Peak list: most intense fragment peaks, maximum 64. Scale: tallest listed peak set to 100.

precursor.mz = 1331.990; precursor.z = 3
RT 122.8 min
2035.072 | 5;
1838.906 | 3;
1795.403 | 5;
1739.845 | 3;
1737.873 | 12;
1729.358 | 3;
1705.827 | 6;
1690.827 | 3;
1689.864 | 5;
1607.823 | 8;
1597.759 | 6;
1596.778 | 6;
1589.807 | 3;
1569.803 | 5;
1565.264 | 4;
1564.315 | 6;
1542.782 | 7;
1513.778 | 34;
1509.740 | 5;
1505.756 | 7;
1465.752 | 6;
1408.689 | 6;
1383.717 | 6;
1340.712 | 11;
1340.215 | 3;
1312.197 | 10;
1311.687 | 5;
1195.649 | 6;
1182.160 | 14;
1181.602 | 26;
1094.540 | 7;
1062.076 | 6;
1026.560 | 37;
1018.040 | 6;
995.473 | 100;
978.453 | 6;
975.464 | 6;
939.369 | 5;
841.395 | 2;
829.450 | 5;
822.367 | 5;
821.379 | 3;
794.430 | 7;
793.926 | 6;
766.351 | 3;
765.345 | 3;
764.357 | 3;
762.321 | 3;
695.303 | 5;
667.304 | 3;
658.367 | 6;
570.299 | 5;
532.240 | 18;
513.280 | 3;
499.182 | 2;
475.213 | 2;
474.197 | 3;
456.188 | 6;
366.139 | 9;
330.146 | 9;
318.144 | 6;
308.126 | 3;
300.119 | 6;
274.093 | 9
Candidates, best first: {"GPYSN(+0.98)PYSTPYSGPYPAAAPPLSAPNYPTISRPLIC(+57.02)R": 0.85}
Modified residues: deamidation on N5 and carbamidomethylation on C36 | Elemental formula: C183H269N45O54S | Calculated mass: 3992.9407 Da | Bonds covered: 14 of 36 | Protein: Fibulin-5 (FBLN5, Q9UBX5) | Position in protein: 78-114 | Species: Homo sapiens | Order not shown by the fragments: G1-Y3, P6-Y7, P10-Y11, P14-A18, P20-S23, P25-R32, P33-R37
Assigned peaks: 300.12 -> internal-SN(+0.98)P; 308.13 -> internal-YSG; 318.14 -> b3; 658.37 -> y5; 762.32 -> b7-H2O; 793.93 -> y13 2+; 794.43 -> y13 2+ isotope; 829.45 -> y14 2+; 1018.04 -> y18-NH3 2+; 1026.56 -> y18 2+; 1062.08 -> y19 2+; 1195.65 -> y10-NH3; 1311.69 -> y24 2+; 1312.20 -> y24 2+ isotope; 1340.22 -> y25 2+; 1383.72 -> y26 2+; 1513.78 -> y28 2+; 1564.32 -> y29 2+; 1569.80 -> y13-NH3; 1607.82 -> y30 2+; 1729.36 -> y32-NH3 2+; 1737.87 -> y32 2+; 1795.40 -> y33 2+; 1838.91 -> y34 2+; 2035.07 -> y18-NH3

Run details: Biological source: Homo sapiens. Sample conditions: material: lymph node metastasis tissue; clinical group: metastatic melanoma; extract: unfractionated tryptic digest of tissue lysate; method: nano-LC C18, Q Exactive top10 DDA. Digestion protease: trypsin. Acquired with HCD fragmentation.